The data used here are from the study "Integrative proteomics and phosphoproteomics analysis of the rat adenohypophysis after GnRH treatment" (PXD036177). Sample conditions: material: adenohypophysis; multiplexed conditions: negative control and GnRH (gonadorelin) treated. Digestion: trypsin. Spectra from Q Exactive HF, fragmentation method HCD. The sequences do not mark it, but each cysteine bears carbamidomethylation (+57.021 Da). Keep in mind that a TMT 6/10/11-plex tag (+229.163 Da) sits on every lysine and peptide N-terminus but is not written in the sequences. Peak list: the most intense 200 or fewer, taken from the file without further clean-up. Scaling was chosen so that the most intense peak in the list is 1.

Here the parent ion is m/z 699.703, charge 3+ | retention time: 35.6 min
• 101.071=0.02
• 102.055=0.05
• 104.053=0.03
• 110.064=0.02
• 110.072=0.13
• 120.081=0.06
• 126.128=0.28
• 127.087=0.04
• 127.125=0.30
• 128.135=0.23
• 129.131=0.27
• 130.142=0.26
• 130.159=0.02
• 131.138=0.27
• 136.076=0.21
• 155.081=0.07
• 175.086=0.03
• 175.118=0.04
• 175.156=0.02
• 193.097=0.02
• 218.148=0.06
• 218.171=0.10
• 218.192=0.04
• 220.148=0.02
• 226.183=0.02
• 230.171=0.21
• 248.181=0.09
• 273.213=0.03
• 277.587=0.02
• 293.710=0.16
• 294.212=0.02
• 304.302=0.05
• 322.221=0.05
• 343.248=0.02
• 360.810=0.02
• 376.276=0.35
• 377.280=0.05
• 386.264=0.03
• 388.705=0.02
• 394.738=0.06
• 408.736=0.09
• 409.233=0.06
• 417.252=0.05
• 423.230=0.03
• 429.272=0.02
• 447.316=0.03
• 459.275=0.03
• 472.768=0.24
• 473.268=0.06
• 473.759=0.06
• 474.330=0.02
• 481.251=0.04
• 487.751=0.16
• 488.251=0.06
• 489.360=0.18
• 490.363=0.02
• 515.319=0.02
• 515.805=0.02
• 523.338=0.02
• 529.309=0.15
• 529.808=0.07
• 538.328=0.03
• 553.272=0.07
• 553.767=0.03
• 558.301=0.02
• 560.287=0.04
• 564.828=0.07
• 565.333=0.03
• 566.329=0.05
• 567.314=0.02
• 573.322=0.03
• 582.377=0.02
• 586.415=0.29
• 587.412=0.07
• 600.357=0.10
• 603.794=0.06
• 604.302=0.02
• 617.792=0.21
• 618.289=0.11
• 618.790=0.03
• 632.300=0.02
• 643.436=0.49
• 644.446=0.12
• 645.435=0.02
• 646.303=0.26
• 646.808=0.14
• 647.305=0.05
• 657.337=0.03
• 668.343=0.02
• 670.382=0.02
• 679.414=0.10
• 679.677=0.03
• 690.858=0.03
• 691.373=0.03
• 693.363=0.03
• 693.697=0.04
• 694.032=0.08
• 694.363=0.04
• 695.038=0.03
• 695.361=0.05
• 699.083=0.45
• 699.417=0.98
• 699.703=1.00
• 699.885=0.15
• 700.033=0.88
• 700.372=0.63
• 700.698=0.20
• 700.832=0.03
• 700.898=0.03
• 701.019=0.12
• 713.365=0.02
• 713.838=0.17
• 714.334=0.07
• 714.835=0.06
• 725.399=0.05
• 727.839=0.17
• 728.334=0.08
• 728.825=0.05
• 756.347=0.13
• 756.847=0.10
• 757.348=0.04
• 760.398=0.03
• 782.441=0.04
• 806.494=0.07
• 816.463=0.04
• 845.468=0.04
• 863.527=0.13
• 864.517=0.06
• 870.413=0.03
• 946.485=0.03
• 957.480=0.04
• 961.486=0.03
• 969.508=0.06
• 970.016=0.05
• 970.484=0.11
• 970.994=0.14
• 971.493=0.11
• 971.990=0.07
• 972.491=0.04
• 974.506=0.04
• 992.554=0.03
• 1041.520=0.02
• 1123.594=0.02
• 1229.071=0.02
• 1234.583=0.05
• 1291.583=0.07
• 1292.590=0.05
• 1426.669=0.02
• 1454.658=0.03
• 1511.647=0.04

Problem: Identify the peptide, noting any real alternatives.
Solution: RLGCEEMEGYGPLK
Conf.: confident
Could also be: none found

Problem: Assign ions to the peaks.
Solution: immonium E = 102.06, immonium M = 104.05, tag reporter = 126.13, internal GP-CO = 127.09, tag reporter = 127.13, tag reporter = 128.14, tag reporter = 129.13, tag reporter = 130.14, tag reporter = 131.14, immonium Y = 136.08, internal GP = 155.08, whole tag = 230.17, y3++ = 293.71, y3++ isotope = 294.21, y4++ = 322.22, y1 = 376.28, y1 isotope = 377.28, b5++ = 423.23, b6++ = 487.75, b6++ isotope = 488.25, y2 = 489.36, y2 isotope = 490.36, b7++ = 553.27, y3 = 586.42, b8++ = 617.79, b8++ isotope = 618.29, b8++ 2nd isotope = 618.79, y4 = 643.44, y4 isotope = 644.45, b9++ = 646.30, b9++ isotope = 646.81, b9++ 2nd isotope = 647.31, precursor-NH3+++ = 694.03, precursor-NH3+++ isotope = 694.36, precursor+++ = 699.70, precursor+++ isotope = 700.03, precursor+++ 2nd isotope = 700.37, b10++ = 727.84, b10++ isotope = 728.33, b11++ = 756.35, b11++ isotope = 756.85, b11++ 2nd isotope = 757.35, y5 = 806.49, y6 = 863.53, b6-NH3 = 957.48, b6 = 974.51, y7 = 992.55, y8 = 1123.59, b8 = 1234.58, b9 = 1291.58, b9 isotope = 1292.59, a10 = 1426.67, b10 = 1454.66

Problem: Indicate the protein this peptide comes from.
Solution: 3-phosphoinositide-dependent protein kinase 1 (Pdpk1, O55173), residues 327 to 340.

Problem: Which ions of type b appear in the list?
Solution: b5, b6, b7, b8, b9, b10 and b11.

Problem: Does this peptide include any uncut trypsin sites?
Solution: It contains 1, located after R1.